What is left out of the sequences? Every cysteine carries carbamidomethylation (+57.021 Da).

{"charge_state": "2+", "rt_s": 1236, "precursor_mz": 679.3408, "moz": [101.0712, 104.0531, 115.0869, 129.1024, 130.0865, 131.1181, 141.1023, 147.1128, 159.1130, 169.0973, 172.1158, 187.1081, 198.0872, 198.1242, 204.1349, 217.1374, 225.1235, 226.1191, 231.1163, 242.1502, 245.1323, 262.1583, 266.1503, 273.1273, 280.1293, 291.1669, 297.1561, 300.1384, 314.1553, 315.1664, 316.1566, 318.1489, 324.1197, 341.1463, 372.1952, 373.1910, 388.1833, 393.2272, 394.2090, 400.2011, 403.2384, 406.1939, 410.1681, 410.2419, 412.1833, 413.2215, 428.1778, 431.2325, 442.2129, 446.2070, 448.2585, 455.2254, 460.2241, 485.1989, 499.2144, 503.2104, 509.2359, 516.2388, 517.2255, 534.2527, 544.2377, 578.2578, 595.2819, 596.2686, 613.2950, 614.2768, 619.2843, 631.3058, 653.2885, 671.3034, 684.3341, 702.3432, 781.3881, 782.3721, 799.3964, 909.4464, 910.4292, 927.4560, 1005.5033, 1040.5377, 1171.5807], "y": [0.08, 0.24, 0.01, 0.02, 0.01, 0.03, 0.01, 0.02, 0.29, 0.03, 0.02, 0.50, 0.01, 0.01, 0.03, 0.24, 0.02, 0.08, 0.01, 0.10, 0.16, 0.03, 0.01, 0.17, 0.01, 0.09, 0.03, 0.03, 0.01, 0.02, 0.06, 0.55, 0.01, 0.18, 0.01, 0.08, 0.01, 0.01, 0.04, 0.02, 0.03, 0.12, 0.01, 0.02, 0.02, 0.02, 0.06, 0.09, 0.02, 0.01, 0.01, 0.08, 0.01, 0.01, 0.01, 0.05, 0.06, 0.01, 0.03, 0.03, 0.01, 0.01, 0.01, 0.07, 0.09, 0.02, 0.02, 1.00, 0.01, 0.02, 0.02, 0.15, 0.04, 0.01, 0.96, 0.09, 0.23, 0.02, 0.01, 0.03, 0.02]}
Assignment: SVMLQPAPQDSGK 99%
Intensity explained: 91%
Cleavages seen: 11 of 12
Protein match: S-arrestin (SAG, P10523)
Protein positions: 133-145
Measured neutral mass: 1356.667 Da
Residues the ladder does not order: S1-V2
Matched peaks: 147.1128 y1 | 204.1349 y2 | 291.1669 y3 | 406.1939 y4 | 534.2527 y5 | 631.3058 y6 | 316.1566 y6++ | 702.3432 y7 | 799.3964 y8 | 400.2011 y8++ | 927.4560 y9 | 1040.5377 y10 | 1171.5807 y11 | 187.1081 b2 | 318.1489 b3 | 431.2325 b4 | 129.1024 y1-H2O | 130.0865 y1-NH3 | 388.1833 y4-H2O | 516.2388 y5-H2O | 517.2255 y5-NH3 | 613.2950 y6-H2O | 614.2768 y6-NH3 | 684.3341 y7-H2O | 781.3881 y8-H2O | 782.3721 y8-NH3 | 909.4464 y9-H2O | 910.4292 y9-NH3 | 455.2254 y9-H2O++ | 169.0973 b2-H2O | 300.1384 b3-H2O | 413.2215 b4-H2O | 159.1130 a2 | 403.2384 a4 | 198.1242 int QP-CO | 217.1374 int ML-CO | 226.1191 int QP | 231.1163 int VM | 242.1502 int LQ | 245.1323 int ML | 266.1503 int PAP | 297.1561 int QPA | 341.1463 int PQD | 373.1910 int MLQ | 394.2090 int QPAP | 410.2419 int LQPA | 412.1833 int APQD | 428.1778 int PQDS | 485.1989 int PQDSG | 509.2359 int PAPQD | 596.2686 int PAPQDS | 101.0712 immonium Q | 104.0531 immonium M

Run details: Taxon: Homo sapiens. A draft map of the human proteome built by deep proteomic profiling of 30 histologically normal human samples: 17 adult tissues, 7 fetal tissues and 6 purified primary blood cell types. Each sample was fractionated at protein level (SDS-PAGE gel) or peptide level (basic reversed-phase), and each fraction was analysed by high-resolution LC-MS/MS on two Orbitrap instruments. Sample conditions: clinical group: histologically normal; time: adult; material: retina; extract: SDS-PAGE gel protein fractionation; method: gel fractionation, LTQ Orbitrap Velos; fraction: 15. Note that fragmentation was by HCD.